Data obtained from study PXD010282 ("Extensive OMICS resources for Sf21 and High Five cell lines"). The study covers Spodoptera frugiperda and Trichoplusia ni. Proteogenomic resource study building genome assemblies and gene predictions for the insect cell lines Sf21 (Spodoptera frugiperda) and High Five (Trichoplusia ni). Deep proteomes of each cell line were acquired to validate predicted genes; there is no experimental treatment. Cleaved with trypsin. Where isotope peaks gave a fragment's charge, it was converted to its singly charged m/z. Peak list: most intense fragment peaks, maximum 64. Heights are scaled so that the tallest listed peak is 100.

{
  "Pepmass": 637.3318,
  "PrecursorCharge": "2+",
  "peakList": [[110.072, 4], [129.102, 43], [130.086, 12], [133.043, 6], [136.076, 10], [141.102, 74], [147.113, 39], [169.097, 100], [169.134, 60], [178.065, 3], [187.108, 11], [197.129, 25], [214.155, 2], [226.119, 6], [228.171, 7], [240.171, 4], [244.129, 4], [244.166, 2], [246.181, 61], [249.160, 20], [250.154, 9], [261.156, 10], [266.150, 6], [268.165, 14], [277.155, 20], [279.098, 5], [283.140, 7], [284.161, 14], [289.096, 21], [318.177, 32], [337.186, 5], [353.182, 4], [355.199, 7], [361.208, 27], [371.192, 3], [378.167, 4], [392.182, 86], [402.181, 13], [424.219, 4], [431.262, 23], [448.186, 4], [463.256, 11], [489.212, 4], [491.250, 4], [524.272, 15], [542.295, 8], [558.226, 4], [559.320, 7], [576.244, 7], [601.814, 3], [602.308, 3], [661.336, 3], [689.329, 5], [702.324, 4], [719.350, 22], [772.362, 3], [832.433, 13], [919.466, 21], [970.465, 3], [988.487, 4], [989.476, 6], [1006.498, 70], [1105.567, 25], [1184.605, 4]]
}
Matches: {"APVSSLC[Carbamidomethyl]QIGNK": "99%"}
Modified residues: carbamidomethylation on C7
Molecular formula: C53H92N16O18S
Theoretical neutral mass: 1272.6496 Da
Precursor mass error: -0.5 ppm
Share of listed intensity explained: 69%
Bond coverage: 11 of 11
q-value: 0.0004
Order not fixed by the main ion series: none
Interpreted peaks:
b2	169.097
a2	141.102
y9	1006.498
PV-CO internal	169.134
y1-H2O	129.102
y1	147.113
y3	318.177
PV internal	197.129
y10	1105.567
y4	431.262
y6	719.350
y8	919.466
C[Carbamidomethyl]Q internal	289.096
b3	268.165
PVS internal	284.161
y7	832.433
LC[Carbamidomethyl]Q internal	402.181
y1-NH3	130.086
VS internal	187.108
y2	261.156
b3-H2O	250.154
y5-NH3	542.295
b4	355.199
y5	559.320
Imm-C(cam)	133.043
y9-NH3	989.476
PVS-H2O internal	266.150
b4-H2O	337.186
SSLC[Carbamidomethyl] internal	448.186
SLC[Carbamidomethyl]Q internal	489.212
a3	240.171
b5-H2O	424.219
y11-H2O	1184.605
y9-H2O	988.487
y6-NH3	702.324
y2-NH3	244.129
y11^2	601.814
PVSS internal	371.192